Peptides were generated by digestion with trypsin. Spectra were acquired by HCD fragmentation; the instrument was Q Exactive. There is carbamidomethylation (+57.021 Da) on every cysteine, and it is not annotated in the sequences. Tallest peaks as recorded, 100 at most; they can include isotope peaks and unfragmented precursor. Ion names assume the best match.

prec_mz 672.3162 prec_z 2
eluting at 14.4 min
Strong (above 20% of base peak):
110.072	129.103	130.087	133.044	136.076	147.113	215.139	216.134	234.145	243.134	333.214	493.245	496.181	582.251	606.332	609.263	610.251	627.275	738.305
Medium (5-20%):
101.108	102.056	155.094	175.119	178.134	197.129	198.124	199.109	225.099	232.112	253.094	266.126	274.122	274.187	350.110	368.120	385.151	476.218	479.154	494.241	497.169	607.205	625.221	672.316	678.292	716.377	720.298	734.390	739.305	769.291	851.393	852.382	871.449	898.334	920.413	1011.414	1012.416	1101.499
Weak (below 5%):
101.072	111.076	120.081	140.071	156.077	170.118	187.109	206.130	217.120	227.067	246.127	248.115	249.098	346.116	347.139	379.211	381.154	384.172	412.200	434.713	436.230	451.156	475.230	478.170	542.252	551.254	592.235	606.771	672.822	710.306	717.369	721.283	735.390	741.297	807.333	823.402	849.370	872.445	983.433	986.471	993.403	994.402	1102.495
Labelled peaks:
147.11	y1 +K
234.15	y2 +S
333.21	y3 +V
493.25	y4 +C
606.33	y5 +L
734.39	y6 +Q
871.45	y7 +H
436.23	y7++
986.47	y8 +D
1101.50	y9 +D
551.25	y9++
243.13	b2 +LE
610.25	b5 +DDH
738.31	b6 +Q
851.39	b7 +L
1011.41	b8 +C
129.10	y1-H2O
130.09	y1-NH3
216.13	y2-H2O
217.12	y2-NH3
475.23	y4-H2O
476.22	y4-NH3
716.38	y6-H2O
717.37	y6-NH3
542.25	y9-H2O++
606.77	y10-H2O++
592.24	b5-H2O
720.30	b6-H2O
721.28	b6-NH3
993.40	b8-H2O
215.14	a2
582.25	a5
823.40	a7
983.43	a8
672.32	parent++
187.11	int(VS)
225.10	int(DH-CO)
246.13	int(LC-CO)
253.09	int(DH)
266.13	int(HQ)
274.12	int(LC)
347.14	int(CVS)
368.12	int(DDH)
379.21	int(HQL)
381.15	int(DHQ)
496.18	int(DDHQ)
101.07	Imm-Q
101.11	Imm-K
102.06	Imm-E
110.07	Imm-H
133.04	Imm-C(cam)
111.08	Imm-H M+1
672.82	parent++ M+1
735.39	y6 M+1
739.31	b6 M+1
872.45	y7 M+1
994.40	b8-H2O M+1
1012.42	b8 M+1
1102.50	y9 M+1
Suggested sequence: LEDDHQLCVSK - 99%
Modified residues: only the fixed ones
Matched intensity: 75%
Bonds covered: 9 of 10
Measured neutral mass: 1342.618 Da